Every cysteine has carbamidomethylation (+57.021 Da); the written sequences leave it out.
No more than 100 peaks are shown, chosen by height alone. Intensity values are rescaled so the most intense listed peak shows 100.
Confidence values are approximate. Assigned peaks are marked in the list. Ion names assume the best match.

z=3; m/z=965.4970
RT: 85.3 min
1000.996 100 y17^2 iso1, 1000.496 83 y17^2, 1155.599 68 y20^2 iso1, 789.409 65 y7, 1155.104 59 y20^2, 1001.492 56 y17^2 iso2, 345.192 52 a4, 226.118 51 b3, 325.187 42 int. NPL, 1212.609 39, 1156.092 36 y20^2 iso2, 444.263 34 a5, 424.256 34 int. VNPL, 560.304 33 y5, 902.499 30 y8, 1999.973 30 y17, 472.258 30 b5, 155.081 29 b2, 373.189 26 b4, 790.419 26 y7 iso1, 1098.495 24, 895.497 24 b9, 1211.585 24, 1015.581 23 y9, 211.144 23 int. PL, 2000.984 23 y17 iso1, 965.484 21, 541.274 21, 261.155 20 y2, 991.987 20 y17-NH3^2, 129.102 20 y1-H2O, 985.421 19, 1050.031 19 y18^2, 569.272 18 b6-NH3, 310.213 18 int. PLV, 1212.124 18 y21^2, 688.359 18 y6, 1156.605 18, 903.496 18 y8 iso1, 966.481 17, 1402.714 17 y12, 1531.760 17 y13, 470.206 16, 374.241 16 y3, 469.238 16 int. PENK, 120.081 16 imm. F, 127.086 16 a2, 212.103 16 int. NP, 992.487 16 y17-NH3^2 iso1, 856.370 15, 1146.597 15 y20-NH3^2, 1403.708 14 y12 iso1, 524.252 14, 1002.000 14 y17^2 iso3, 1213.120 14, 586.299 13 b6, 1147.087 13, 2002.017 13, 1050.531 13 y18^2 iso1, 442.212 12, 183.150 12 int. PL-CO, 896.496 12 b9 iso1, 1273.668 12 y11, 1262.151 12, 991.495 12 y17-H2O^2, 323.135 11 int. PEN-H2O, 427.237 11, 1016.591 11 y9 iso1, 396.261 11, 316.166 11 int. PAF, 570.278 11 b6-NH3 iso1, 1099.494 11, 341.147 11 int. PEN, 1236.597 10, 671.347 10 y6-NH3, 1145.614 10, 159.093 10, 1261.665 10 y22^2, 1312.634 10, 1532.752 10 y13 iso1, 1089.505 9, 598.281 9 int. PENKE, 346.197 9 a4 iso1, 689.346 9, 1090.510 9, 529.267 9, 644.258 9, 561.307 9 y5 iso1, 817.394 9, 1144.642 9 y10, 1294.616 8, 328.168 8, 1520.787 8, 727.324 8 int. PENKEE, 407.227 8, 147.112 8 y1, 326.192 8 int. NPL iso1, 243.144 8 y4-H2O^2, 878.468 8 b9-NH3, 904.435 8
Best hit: GPAFVNPLVPENKEEEELITQGELNK (near certain)
Modified residues: none
Elemental formula: C128H204N32O44
Monoisotopic mass: 2893.4709 Da
Mass error: -0.6 ppm
Intensity explained: 77%
Backbone bonds with an ion: 19 of 25
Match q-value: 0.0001
Source protein: Acyl-CoA thioesterase 9 (Acot9, F7ETS0)
Organism: Rattus norvegicus
Residues the ladder does not order: G1-P2, P7-L8, P10-K13, G22-E23

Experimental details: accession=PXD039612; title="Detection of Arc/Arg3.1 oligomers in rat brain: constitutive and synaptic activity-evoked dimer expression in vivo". Sample species: Rattus norvegicus. The protease here was trypsin. These are HCD spectra acquired on Orbitrap Exploris 480.